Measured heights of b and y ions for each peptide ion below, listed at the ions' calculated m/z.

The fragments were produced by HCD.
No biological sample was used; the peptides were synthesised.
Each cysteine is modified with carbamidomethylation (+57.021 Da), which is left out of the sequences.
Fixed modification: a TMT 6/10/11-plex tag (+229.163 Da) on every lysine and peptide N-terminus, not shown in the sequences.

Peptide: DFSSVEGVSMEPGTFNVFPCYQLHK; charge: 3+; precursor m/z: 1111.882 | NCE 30
* 257.1710,2.0% [y2²⁺]
* 345.1971,5.0% [b1]
* 376.2757,21.0% [y1]
* 377.7423,1.0% [y4²⁺]
* 459.2740,4.0% [y5²⁺]
* 492.2656,3.0% [b2]
* 513.3347,27.0% [y2]
* 539.2892,2.0% [y6²⁺]
* 579.2976,6.0% [b3]
* 587.8157,65.0% [y7²⁺]
* 626.4187,13.0% [y3]
* 661.3499,37.0% [y8²⁺]
* 666.3297,8.0% [b4]
* 710.8841,2.0% [y9²⁺]
* 754.4773,9.0% [y4]
* 765.3980,16.0% [b5]
* 767.9055,7.0% [y10²⁺]
* 841.4398,5.0% [y11²⁺]
* 894.4406,23.0% [b6]
* 917.5406,6.0% [y5]
* 951.4621,21.0% [b7]
* 969.0007,44.0% [y14²⁺]
* 1033.5220,3.0% [y15²⁺]
* 1050.5305,49.0% [b8]
* 1077.5713,6.0% [y6]
* 1099.0422,2.0% [y16²⁺]
* 1137.5625,17.0% [b9]
* 1142.5582,3.0% [y17²⁺]
* 1174.6240,100.0% [y7]
* 1268.6030,14.0% [b10]
* 1321.6925,35.0% [y8]
* 1397.6456,70.0% [b11]
* 1420.7609,6.0% [y9]
* 1534.8038,5.0% [y10]
* 1652.7676,2.0% [b14]
* 1681.8722,2.0% [y11]
* 1936.9941,4.0% [y14]

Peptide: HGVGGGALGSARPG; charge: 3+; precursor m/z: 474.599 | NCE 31
* 173.0921,4.0% [y2]
* 184.1182,1.0% [b1²⁺]
* 212.6289,3.0% [b2²⁺]
* 262.1631,3.0% [b3²⁺]
* 290.6739,6.0% [b4²⁺]
* 319.1846,13.0% [b5²⁺]
* 329.1932,5.0% [y3]
* 347.6953,85.0% [b6²⁺]
* 367.2291,4.0% [b1]
* 383.2139,38.0% [b7²⁺]
* 400.2303,6.0% [y4]
* 424.2506,11.0% [b2]
* 439.7559,2.0% [b8²⁺]
* 468.2667,2.0% [b9²⁺]
* 487.2623,16.0% [y5]
* 523.3190,8.0% [b3]
* 544.2838,100.0% [y6]
* 580.3405,3.0% [b4]
* 625.3518,1.0% [b12²⁺]
* 637.3619,4.0% [b5]
* 657.3679,23.0% [y7]
* 694.3834,15.0% [b6]
* 728.4050,3.0% [y8]
* 765.4205,31.0% [b7]
* 785.4265,3.0% [y9]
* 842.4479,2.0% [y10]
* 899.4694,5.0% [y11]

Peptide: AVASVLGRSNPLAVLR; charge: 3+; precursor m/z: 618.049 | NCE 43
* 175.1190,100.0% [y1]
* 286.2000,2.0% [y5²⁺]
* 288.2030,12.0% [y2]
* 301.2073,34.0% [b1]
* 334.7263,4.0% [y6²⁺]
* 387.2714,8.0% [y3]
* 400.2757,21.0% [b2]
* 458.3085,14.0% [y4]
* 471.3128,20.0% [b3]
* 492.3136,9.0% [b8²⁺]
* 513.3143,3.0% [y9²⁺]
* 535.8296,3.0% [b9²⁺]
* 541.8251,3.0% [y10²⁺]
* 558.3448,43.0% [b4]
* 571.3926,6.0% [y5]
* 592.8511,53.0% [b10²⁺]
* 598.3671,3.0% [y11²⁺]
* 641.3774,8.0% [b11²⁺]
* 647.9013,1.0% [y12²⁺]
* 657.4133,25.0% [b5]
* 668.4454,23.0% [y6]
* 691.4174,3.0% [y13²⁺]
* 697.9195,21.0% [b12²⁺]
* 726.9359,6.0% [y14²⁺]
* 733.4380,33.0% [b13²⁺]
* 770.4974,7.0% [b6]
* 776.4701,6.0% [y15²⁺]
* 782.4883,8.0% [y7]
* 782.9722,7.0% [b14²⁺]
* 827.5188,3.0% [b7]
* 839.5143,4.0% [b15²⁺]
* 869.5203,12.0% [y8]

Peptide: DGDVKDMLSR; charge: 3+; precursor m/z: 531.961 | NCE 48
* 175.1190,94.0% [y1]
* 262.1510,15.0% [y2]
* 345.1971,28.0% [b1]
* 375.2350,9.0% [y3]
* 402.2186,11.0% [b2]
* 487.2896,20.0% [b5²⁺]
* 506.2755,78.0% [y4]
* 517.2455,96.0% [b3]
* 539.3181,9.0% [y7²⁺]
* 544.8030,100.0% [b6²⁺]
* 610.3233,7.0% [b7²⁺]
* 616.3140,16.0% [b4]
* 621.3025,8.0% [y5]
* 625.3422,8.0% [y9²⁺]

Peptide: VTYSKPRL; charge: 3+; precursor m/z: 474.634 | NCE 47
* 132.1019,4.0% [y1]
* 329.2386,94.0% [b1]
* 385.2558,41.0% [y3]
* 415.2765,9.0% [y5²⁺]
* 430.2863,100.0% [b2]
* 496.8082,5.0% [y6²⁺]
* 519.3234,35.0% [b5²⁺]
* 547.3320,10.0% [y7²⁺]
* 593.3496,36.0% [b3]
* 680.3817,24.0% [b4]
* 829.5457,10.0% [y5]
* 1093.6567,13.0% [y7]

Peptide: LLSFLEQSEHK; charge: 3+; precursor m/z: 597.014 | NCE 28
* 257.1710,61.0% [y2²⁺]
* 321.6923,13.0% [y3²⁺]
* 343.2543,7.0% [b1]
* 365.2083,24.0% [y4²⁺]
* 376.2757,100.0% [y1]
* 429.2375,30.0% [y5²⁺]
* 493.7589,10.0% [y6²⁺]
* 513.3347,82.0% [y2]
* 543.3704,10.0% [b3]
* 550.3009,7.0% [y7²⁺]
* 642.3773,26.0% [y3]
* 690.4388,44.0% [b4]
* 707.3824,23.0% [b10²⁺]
* 723.8931,7.0% [y10²⁺]
* 729.4092,40.0% [y4]
* 803.5228,46.0% [b5]
* 857.4678,9.0% [y5]
* 932.5654,41.0% [b6]
* 1060.6240,9.0% [b7]
* 1147.6560,7.0% [b8]
* 1276.6986,15.0% [b9]

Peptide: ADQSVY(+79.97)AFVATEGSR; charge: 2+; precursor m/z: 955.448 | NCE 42
* 175.1190,40.0% [y1]
* 262.1510,7.0% [y2]
* 301.2073,30.0% [b1]
* 319.1725,56.0% [y3]
* 416.2343,100.0% [b2]
* 448.2150,9.0% [y4]
* 544.2928,24.0% [b3]
* 549.2627,12.0% [y5]
* 620.2998,18.0% [y6]
* 631.3249,33.0% [b4]
* 719.3682,7.0% [y7]
* 730.3933,26.0% [b5]
* 866.4366,7.0% [y8]
* 937.4738,6.0% [y9]
* 973.4230,9.0% [b6]
* 1044.4601,13.0% [b7]
* 1180.5034,3.0% [y10]
* 1191.5284,6.0% [b8]
* 1279.5719,2.0% [y11]
* 1290.5969,2.0% [b9]
* 1361.6340,1.0% [b10]
* 1366.6039,3.0% [y12]

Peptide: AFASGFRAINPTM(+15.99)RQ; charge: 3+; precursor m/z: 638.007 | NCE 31
* 483.7716,50.0% [b7²⁺]
* 632.8536,100.0% [b10²⁺]
* 648.3134,25.0% [y5]
* 731.9039,25.0% [b12²⁺]

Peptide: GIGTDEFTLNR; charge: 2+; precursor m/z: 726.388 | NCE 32
* 175.1190,62.0% [y1]
* 287.1917,35.0% [b1]
* 289.1619,8.0% [y2]
* 400.2757,28.0% [b2]
* 402.2459,6.0% [y3]
* 457.2972,10.0% [b3]
* 503.2936,7.0% [y4]
* 558.3448,11.0% [b4]
* 650.3621,37.0% [y5]
* 673.3718,100.0% [b5]
* 779.4046,94.0% [y6]
* 802.4144,71.0% [b6]
* 894.4316,8.0% [y7]
* 949.4828,36.0% [b7]
* 995.4792,8.0% [y8]
* 1050.5305,37.0% [b8]
* 1052.5007,45.0% [y9]
* 1163.6146,16.0% [b9]
* 1165.5848,16.0% [y10]
* 1277.6575,33.0% [b10]